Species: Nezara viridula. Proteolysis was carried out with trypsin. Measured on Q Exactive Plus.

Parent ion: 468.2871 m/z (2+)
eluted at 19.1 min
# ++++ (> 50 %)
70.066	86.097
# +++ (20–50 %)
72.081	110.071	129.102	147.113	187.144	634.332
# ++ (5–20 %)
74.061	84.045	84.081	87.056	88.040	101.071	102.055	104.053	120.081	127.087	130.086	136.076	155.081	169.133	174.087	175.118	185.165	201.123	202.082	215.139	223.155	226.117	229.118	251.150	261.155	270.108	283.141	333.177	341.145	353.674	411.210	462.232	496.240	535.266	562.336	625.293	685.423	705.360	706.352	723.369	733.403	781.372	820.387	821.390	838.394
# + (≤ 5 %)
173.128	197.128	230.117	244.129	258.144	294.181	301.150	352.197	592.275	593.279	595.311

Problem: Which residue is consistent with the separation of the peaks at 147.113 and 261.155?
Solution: The distance between the peaks is 114.042, which fits the residue mass of asparagine (N), 114.043.

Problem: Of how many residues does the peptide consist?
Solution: Residues: 8.

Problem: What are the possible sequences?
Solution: HITPLLNK - 0.99

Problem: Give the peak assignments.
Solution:
ion	m/z
P immonium	70.066
T immonium	74.061
K-NH3 immonium	84.081
L/I immonium	86.097
N immonium	87.056
H immonium	110.071
y(1)-H2O	129.102
y(1)-NH3	130.086
y(1)	147.113
a(2)	223.155
y(2)-NH3	244.129
b(2)	251.150
y(2)	261.155
b(3)	352.197
b(5)	562.336
y(6)	685.423